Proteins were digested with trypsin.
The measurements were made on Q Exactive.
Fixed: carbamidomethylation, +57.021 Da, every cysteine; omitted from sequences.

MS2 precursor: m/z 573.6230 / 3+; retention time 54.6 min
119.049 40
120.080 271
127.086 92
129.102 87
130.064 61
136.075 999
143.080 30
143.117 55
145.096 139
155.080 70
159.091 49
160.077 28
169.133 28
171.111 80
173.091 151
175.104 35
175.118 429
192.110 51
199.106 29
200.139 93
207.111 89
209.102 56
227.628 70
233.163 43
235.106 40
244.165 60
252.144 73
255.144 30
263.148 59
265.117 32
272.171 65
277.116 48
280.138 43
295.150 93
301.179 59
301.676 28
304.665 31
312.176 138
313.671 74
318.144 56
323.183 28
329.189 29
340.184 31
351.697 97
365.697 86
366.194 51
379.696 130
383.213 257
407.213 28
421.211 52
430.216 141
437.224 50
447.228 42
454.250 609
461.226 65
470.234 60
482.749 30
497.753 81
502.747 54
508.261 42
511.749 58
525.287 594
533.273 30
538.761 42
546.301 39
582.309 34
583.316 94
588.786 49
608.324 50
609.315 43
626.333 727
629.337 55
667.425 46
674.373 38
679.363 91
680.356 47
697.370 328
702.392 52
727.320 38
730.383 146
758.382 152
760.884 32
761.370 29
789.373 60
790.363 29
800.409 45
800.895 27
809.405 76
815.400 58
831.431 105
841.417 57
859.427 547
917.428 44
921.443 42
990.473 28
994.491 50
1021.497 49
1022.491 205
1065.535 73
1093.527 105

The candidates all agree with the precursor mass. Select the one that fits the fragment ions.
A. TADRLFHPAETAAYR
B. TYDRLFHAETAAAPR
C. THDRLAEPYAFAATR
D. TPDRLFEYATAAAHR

D, sequence TPDRLFEYATAAAHR.

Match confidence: almost certain
Interpreted peaks:
| m/z | ion |
|---|---|
| 175.118 | y1 |
| 312.176 | y2 |
| 383.213 | y3 |
| 192.110 | y3 2+ |
| 454.250 | y4 |
| 227.628 | y4 2+ |
| 525.287 | y5 |
| 263.148 | y5 2+ |
| 626.333 | y6 |
| 313.671 | y6 2+ |
| 697.370 | y7 |
| 760.884 | y13 2+ |
| 809.405 | y14 2+ |
| 199.106 | b2 |
| 470.234 | b4 |
| 583.316 | b5 |
| 730.383 | b6 |
| 365.697 | b6 2+ |
| 859.427 | b7 |
| 430.216 | b7 2+ |
| 1022.491 | b8 |
| 511.749 | b8 2+ |
| 1093.527 | b9 |
| 295.150 | y2-NH3 |
| 437.224 | y4-NH3 |
| 508.261 | y5-NH3 |
| 608.324 | y6-H2O |
| 304.665 | y6-H2O 2+ |
| 679.363 | y7-H2O |
| 340.184 | y7-H2O 2+ |
| 800.895 | y14-NH3 2+ |
| 841.417 | b7-H2O |
| 421.211 | b7-H2O 2+ |
| 502.747 | b8-H2O 2+ |
| 588.786 | b10-H2O 2+ |
| 171.111 | a2 |
| 702.392 | a6 |
| 831.431 | a7 |
| 994.491 | a8 |
| 1065.535 | a9 |
| 143.080 | int. AA |
| 145.096 | int. AT-CO |
| 155.080 | int. AT-H2O |
| 173.091 | int. AT |
| 207.111 | int. YA-CO |
| 209.102 | int. AH |
| 235.106 | int. YA |
| 277.116 | int. FE |
| 280.138 | int. AAH |
| 546.301 | int. RLFE |
| 629.337 | int. PDRLF |
| 758.382 | int. PDRLFE |
| 120.080 | imm(F) |
| 136.075 | imm(Y) |